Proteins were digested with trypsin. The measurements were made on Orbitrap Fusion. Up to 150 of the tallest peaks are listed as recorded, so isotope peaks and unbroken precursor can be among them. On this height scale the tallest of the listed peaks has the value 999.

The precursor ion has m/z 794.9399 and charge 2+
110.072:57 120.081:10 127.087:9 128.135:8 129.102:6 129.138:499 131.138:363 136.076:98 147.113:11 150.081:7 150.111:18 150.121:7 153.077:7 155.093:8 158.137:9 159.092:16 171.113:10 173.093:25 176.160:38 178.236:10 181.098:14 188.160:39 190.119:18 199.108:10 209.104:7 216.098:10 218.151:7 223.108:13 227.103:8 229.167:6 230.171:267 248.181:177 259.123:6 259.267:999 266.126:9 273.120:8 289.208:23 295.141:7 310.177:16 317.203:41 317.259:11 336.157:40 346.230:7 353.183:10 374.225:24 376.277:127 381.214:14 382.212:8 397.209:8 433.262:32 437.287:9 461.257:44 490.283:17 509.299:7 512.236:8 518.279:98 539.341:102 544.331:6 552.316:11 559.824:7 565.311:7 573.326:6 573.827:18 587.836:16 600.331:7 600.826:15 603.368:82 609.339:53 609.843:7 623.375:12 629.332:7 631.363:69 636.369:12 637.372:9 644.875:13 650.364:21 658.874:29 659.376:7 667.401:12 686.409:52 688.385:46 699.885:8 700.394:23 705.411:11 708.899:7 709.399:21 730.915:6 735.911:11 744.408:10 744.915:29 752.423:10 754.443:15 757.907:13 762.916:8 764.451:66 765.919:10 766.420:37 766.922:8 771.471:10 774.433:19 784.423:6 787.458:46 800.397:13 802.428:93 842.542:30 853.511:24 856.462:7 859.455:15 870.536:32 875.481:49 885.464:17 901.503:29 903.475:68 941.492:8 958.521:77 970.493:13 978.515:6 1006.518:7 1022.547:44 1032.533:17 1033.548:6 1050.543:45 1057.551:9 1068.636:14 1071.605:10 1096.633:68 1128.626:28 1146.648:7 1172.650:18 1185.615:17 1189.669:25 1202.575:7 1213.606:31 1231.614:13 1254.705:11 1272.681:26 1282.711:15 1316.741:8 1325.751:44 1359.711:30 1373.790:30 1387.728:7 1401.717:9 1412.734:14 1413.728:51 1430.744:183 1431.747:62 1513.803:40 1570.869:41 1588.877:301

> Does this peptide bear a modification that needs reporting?
Yes, it is modified: a TMT 6/10/11-plex tag on the N-terminus and a TMT 6/10/11-plex tag on K11.

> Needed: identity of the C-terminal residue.
The residue is lysine (K).

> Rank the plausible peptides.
{"[+229.1629]-SGSGIGNTFYK[+229.1629]": "99%"}

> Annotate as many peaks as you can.
y1 376.277, y2 539.341, y3 686.409, y4 787.458, y5 901.503, y6 958.521, y7 1071.605, y8 1128.626, y10 1272.681, b1 317.203, b2 374.225, b3 461.257, b4 518.279, b5 631.363, b6 688.385, b7 802.428, b8 903.475, b9 1050.543, b10 1213.606, y6-NH3 941.492, b7-H2O 784.423, b8-H2O 885.464, b9-H2O 1032.533, a1 289.208, a2 346.230, a3 433.262, a4 490.283, a5 603.368, a7 774.433, a8 875.481, a9 1022.547, a10 1185.615, precursor 1588.877, internal GNT 273.120, imm. F 120.081, imm. Y 136.076, cleaved tag 230.171, tag reporter 128.135, tag reporter 129.138, tag reporter 131.138

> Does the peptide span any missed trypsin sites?
Missed cleavages: none.

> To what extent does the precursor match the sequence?
Theoretical m/z = 794.9404, thus error = -0.6 ppm.

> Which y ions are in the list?
y1, y2, y3, y4, y5, y6, y7, y8 and y10.